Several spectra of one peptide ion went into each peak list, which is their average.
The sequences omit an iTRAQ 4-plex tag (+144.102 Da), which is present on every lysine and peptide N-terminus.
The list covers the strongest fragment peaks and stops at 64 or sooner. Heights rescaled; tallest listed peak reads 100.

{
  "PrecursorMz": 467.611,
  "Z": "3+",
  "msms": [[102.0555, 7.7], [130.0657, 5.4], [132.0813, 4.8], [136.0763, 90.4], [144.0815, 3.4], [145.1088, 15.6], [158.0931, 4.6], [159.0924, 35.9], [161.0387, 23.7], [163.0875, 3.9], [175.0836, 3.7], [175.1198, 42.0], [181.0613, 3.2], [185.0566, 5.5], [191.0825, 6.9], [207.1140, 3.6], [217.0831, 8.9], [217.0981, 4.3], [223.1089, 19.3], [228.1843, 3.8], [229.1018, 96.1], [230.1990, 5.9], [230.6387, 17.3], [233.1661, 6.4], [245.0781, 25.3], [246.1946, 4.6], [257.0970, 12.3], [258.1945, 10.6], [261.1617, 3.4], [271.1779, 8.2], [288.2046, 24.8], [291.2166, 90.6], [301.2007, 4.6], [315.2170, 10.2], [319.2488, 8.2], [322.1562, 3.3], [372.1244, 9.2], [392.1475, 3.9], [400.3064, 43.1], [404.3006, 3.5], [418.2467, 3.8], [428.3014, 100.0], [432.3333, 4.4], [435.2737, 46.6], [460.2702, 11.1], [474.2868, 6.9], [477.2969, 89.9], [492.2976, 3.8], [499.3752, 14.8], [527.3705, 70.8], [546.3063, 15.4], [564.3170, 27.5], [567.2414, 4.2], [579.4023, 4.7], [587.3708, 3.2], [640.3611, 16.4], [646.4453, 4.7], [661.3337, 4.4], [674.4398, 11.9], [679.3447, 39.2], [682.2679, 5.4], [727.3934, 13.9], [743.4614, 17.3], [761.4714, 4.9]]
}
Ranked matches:
1. IGLVFSYWK: 99%
Mods: only the fixed ones; Chemical formula: C65[13C]6H105N13[15N]2O14; Calculated monoisotopic mass: 1399.8107 Da; Intensity explained: 56%; Bond coverage: 8 of 8; Order taken from the database: none
Peaks accounted for:
* 291.22 = y1
* 477.30 = y2
* 640.36 = y3
* 727.39 = y4
* 258.19 = b1
* 315.22 = b2
* 428.30 = b3
* 527.37 = b4
* 674.44 = b5
* 761.47 = b6
* 460.27 = y2-NH3
* 230.64 = y2-NH3++
* 743.46 = b6-H2O
* 230.20 = a1
* 400.31 = a3
* 499.38 = a4
* 646.45 = a5
* 136.08 = Y immonium
* 159.09 = W immonium
* 145.11 = tag ion

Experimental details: The sample material stems from Plasmodium falciparum. Fragmentation | HCD.